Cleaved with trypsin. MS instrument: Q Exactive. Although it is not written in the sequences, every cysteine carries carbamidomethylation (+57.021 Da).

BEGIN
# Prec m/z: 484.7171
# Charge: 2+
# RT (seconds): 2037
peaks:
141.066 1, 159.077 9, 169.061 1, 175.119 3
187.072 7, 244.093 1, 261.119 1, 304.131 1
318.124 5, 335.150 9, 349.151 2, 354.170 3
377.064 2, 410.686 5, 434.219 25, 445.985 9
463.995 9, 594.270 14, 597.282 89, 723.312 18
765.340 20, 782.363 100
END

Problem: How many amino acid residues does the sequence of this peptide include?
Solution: Residues: 8.

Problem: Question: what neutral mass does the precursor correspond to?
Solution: M = (m/z − 1.00728) × 2 = 967.420 Da.

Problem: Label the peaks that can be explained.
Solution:
* 175.119 = y1
* 335.150 = y2
* 434.219 = y3
* 597.282 = y4
* 782.363 = y6
* 187.072 = b2
* 244.093 = b3
* 318.124 = y2-NH3
* 765.340 = y6-NH3
* 169.061 = b2-H2O
* 159.077 = a2
* 349.151 = internal-GQY

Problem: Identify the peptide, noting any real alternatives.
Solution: DAGQYVCR (confident, 99%)

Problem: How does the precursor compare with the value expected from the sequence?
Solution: +1.5 ppm, based on a calculated m/z of 484.7164.

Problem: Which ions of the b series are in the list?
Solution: b2 and b3.

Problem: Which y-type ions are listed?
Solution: y1, y2, y3, y4 and y6.

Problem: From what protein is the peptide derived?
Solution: Basement membrane-specific heparan sulfate proteoglycan core protein (HSPG2, P98160), residues 2305 to 2312.